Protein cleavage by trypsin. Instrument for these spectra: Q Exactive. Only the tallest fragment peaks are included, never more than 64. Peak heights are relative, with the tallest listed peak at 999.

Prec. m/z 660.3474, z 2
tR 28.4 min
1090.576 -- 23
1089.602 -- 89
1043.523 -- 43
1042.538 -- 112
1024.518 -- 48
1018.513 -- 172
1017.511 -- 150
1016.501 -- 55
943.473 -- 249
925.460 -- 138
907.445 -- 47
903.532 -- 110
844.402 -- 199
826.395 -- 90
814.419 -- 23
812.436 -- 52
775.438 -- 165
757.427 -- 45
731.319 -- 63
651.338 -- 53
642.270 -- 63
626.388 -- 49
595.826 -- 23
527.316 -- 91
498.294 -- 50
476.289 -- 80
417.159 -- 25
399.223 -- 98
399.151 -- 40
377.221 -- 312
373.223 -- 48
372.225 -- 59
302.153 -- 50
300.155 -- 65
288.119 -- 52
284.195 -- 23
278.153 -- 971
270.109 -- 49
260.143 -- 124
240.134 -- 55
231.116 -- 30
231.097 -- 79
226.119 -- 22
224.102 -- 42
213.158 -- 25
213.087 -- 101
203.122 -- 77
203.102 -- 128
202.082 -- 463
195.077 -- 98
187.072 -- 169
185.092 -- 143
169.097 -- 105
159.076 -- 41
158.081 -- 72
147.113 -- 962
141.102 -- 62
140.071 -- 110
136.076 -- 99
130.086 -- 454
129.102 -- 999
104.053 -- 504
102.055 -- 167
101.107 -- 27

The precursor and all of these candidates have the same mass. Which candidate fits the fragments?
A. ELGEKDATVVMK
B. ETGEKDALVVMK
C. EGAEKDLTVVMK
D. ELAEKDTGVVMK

Option: B; peptide: ETGEKDALVVMK.

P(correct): 99%
Labelled peaks: y1 147.11; y2 278.15; y3 377.22; y4 476.29; y7 775.44; y8 903.53; y10 1089.60; y11 2+ 595.83; b2 231.10; b3 288.12; b4 417.16; b7 731.32; b8 844.40; b9 943.47; b10 1042.54; y1-H2O 129.10; y1-NH3 130.09; y2-H2O 260.14; y7-H2O 757.43; b2-H2O 213.09; b3-H2O 270.11; b4-H2O 399.15; b6-H2O 642.27; b8-H2O 826.40; b9-H2O 925.46; a1 102.06; a2 203.10; precursor-H2O 2+ 651.34; int TG 159.08; int GE 187.07; int VM-CO 203.12; int LV 213.16; int VM 231.12; int ALV 284.20; int DAL 300.16; int DALV 399.22; imm. K 101.11; imm. M 104.05